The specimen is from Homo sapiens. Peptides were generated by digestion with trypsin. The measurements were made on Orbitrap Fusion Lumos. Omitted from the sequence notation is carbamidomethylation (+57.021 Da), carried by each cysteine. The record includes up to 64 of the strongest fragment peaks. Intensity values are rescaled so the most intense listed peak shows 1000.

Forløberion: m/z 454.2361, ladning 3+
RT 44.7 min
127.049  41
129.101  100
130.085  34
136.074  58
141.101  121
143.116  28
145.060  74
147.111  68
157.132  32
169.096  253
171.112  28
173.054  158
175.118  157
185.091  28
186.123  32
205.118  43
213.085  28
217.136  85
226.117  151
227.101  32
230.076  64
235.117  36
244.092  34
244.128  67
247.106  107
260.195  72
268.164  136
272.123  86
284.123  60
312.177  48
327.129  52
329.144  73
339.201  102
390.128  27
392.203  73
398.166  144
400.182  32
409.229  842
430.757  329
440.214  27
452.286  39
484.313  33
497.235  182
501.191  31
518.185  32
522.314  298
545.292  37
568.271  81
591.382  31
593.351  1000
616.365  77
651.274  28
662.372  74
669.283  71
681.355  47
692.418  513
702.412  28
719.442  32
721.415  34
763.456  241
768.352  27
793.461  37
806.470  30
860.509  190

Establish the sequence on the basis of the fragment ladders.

Precursor m/z 454.2361 at 3+ works out to 1359.686 Da neutral mass.

Beginning at water plus a proton (19.018), read the y ions from the C-terminus:
y1 175.118: +156.100 = R
y2 312.177: +137.059 = H
y3 409.229: +97.052 = P
y4 522.314: +113.085 = L/I
y5 593.351: +71.037 = A
y6 692.418: +99.067 = V
y7 763.456: +71.038 = A
y8 860.509: +97.053 = P
Last y ion to MH+: 500.18 = a gap that this step does not resolve

b series, read from the N-terminus, starting from a proton (1.007):
b2 173.054: +172.047 = possibly D + G
b3 272.123: +99.069 = V
b4 329.144: +57.021 = G
b6 501.191: +172.047 = possibly D + G
b8 669.283: +168.092 = possibly A + P
b9 768.352: +99.069 = V

From these steps alone: {172.047}VG{172.047}PAVALPHR. L stands for leucine or isoleucine, which have the same mass.

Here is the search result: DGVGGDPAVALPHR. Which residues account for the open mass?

172.047: DG, 172.048 by calculation
172.047: GD, 172.048 by calculation
Whole peptide: calculated 1359.690 Da, measured 1359.686.

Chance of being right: 0.99
Matched peaks: {"internal PA-CO": 141.101, "internal AV-CO": 143.116, "a2": 145.060, "internal PA": 169.096, "internal AV": 171.112, "b2": 173.054, "y1": 175.118, "internal DP-CO": 185.091, "y3++": 205.118, "internal DP": 213.085, "internal GGD": 230.076, "internal PH": 235.117, "a3": 244.128, "internal PAV": 268.164, "b3": 272.123, "internal DPA": 284.123, "y2": 312.177, "internal GGDP": 327.129, "b4": 329.144, "internal PAVA": 339.201, "y3-NH3": 392.203, "y3": 409.229, "y8++": 430.757, "internal PAVAL": 452.286, "b6": 501.191, "y4": 522.314, "y11++": 545.292, "y5": 593.351, "b8-H2O": 651.274, "b8": 669.283, "y6": 692.418, "y7": 763.456, "b9": 768.352, "y8": 860.509}